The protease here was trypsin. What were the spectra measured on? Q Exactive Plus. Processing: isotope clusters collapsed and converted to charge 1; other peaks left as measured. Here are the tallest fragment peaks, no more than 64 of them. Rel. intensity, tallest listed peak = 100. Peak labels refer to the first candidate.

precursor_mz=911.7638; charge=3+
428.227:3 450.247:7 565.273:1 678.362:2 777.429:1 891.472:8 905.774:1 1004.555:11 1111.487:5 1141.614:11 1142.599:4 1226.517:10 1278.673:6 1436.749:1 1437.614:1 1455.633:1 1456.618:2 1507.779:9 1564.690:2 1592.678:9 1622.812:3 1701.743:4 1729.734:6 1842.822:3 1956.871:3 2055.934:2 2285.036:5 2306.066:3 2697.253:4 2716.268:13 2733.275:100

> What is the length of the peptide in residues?
Peptide length = 24 residues.

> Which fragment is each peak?
y(3) 450.247, y(4) 565.273, y(5) 678.362, y(6) 777.429, y(7) 891.472, y(8) 1004.555, y(9) 1141.614, y(10) 1278.673, y(12) 1436.749, y(13) 1507.779, y(14) 1622.812, y(20) 2306.066, b(4) 428.227, b(10) 1111.487, b(11) 1226.517, b(14) 1455.633, b(15) 1592.678, b(16) 1729.734, b(17) 1842.822, b(18) 1956.871, b(19) 2055.934, b(14)-H2O 1437.614, a(15) 1564.690, a(16) 1701.743, prec 2733.275

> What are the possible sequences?
VRGDYGGYQDDAGTHHLNVLDFQR
Confidence: almost certain, 99%

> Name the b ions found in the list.
b4, b10, b11, b14, b15, b16, b17, b18 and b19.

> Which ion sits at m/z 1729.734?
m/z 1729.734 = b(16); the first 16 residues (VRGDYGGYQDDAGTHH), charge 1+.

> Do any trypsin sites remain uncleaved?
1 missed: after R2.